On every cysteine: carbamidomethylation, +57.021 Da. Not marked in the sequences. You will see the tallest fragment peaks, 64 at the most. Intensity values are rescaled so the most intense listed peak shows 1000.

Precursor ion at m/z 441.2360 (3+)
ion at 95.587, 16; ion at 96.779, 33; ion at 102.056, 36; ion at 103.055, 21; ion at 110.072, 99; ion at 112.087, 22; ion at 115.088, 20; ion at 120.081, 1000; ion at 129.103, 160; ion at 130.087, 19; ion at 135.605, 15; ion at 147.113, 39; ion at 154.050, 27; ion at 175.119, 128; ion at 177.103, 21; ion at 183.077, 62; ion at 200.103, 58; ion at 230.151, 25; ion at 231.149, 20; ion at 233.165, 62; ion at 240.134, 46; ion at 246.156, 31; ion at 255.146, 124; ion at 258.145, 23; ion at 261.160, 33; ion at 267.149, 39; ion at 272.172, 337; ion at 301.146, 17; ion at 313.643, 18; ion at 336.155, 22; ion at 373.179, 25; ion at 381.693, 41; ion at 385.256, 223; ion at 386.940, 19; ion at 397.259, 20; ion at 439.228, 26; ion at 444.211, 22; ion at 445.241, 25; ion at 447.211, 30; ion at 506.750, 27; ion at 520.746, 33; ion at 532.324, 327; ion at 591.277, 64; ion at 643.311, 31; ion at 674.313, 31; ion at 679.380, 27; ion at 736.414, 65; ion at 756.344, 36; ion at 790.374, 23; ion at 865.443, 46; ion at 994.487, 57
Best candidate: AQKEEGFFLPR (prob. 0.99)
Modifications: none | Monoisotopic mass: 1320.6826 Da | Matched intensity: 71% | Residues whose order the peaks leave open: A1-Q2, K3-E5
Peak annotations:
ion at 95.587, 16 [none]; ion at 96.779, 33 [none]; ion at 102.056, 36 [imm(E)]; ion at 103.055, 21 [none]; ion at 110.072, 99 [none]; ion at 112.087, 22 [imm(R-NH3)]; ion at 115.088, 20 [none]; ion at 120.081, 1000 [imm(F)]; ion at 129.103, 160 [none]; ion at 130.087, 19 [none]; ion at 135.605, 15 [none]; ion at 147.113, 39 [none]; ion at 154.050, 27 [none]; ion at 175.119, 128 [y_1]; ion at 177.103, 21 [none]; ion at 183.077, 62 [b_2-NH3]; ion at 200.103, 58 [b_2]; ion at 230.151, 25 [KE-CO internal]; ion at 231.149, 20 [none]; ion at 233.165, 62 [FL-CO internal]; ion at 240.134, 46 [KE-H2O internal]; ion at 246.156, 31 [none]; ion at 255.146, 124 [y_2-NH3]; ion at 258.145, 23 [KE internal]; ion at 261.160, 33 [FL internal]; ion at 267.149, 39 [none]; ion at 272.172, 337 [y_2]; ion at 301.146, 17 [none]; ion at 313.643, 18 [b_6-NH3++]; ion at 336.155, 22 [none]; ion at 373.179, 25 [none]; ion at 381.693, 41 [none]; ion at 385.256, 223 [y_3]; ion at 386.940, 19 [none]; ion at 397.259, 20 [none]; ion at 439.228, 26 [b_4-H2O]; ion at 444.211, 22 [KEEG internal]; ion at 445.241, 25 [none]; ion at 447.211, 30 [none]; ion at 506.750, 27 [none]; ion at 520.746, 33 [none]; ion at 532.324, 327 [y_4]; ion at 591.277, 64 [none]; ion at 643.311, 31 [b_6]; ion at 674.313, 31 [none]; ion at 679.380, 27 [none]; ion at 736.414, 65 [y_6]; ion at 756.344, 36 [none]; ion at 790.374, 23 [b_7]; ion at 865.443, 46 [none]; ion at 994.487, 57 [none]

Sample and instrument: Recorded for this sample: extract: ammonium bicarbonate protein extract, tryptic digest. The digestion used trypsin. Spectra from Q Exactive, fragmentation method HCD.